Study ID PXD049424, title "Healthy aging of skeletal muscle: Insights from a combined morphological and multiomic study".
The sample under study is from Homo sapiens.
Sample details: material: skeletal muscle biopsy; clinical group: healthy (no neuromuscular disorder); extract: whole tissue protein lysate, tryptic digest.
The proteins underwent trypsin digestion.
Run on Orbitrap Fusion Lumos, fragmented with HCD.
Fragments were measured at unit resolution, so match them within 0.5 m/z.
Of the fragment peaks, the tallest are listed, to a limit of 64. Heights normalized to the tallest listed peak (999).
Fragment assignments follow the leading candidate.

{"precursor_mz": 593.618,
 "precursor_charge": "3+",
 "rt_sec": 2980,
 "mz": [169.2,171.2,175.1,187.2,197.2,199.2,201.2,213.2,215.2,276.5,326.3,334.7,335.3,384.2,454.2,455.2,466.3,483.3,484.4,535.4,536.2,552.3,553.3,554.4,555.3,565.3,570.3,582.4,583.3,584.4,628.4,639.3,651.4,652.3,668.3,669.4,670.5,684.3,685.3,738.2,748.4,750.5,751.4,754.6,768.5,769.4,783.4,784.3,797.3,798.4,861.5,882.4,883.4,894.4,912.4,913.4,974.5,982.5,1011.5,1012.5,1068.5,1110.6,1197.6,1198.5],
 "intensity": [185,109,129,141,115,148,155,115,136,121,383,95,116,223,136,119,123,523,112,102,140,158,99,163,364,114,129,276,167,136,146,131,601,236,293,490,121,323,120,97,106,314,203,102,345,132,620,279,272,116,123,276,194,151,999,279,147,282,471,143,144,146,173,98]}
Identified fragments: y5 at 912.4, b7-18 at 651.4, b5 at 483.3, b7 at 669.4, y6 at 1011.5, b7-18(2+) at 326.3, b8 at 768.5, y3 at 684.3, b10 at 982.5, y5+i at 913.4, b6 at 582.4, y4 at 797.3, b7-18+i at 652.3, a2 at 169.2, y8 at 1197.6, a6 at 554.4, y5-18 at 894.4, y7 at 1110.6, y6+i at 1012.5, b8+i at 769.4, y1 at 175.1, b5-17 at 466.3, b7+i at 670.5, y3+i at 685.3, b7(2+) at 335.3, y4+i at 798.4, b2 at 197.2, b6-17 or y2-18 at 565.3, b5+i at 484.4, y8+i at 1198.5
Leading candidate: VPTANVSVVDLTC(gsh)R
Probability correct: 90%
Modified residues: glutathionylation on C13
Formula: C72H123N21O27S2
Theoretical neutral mass: 1777.8339 Da
Explained intensity: 56%
Cleavages seen: 9 of 13
Protein: Glyceraldehyde-3-phosphate dehydrogenase (GAPDH, P04406)
Residues: 235-248
Species: Homo sapiens
Observed mass: 1777.832 Da
Order not fixed by the main ion series: V1-P2, T3-N5, T12-C13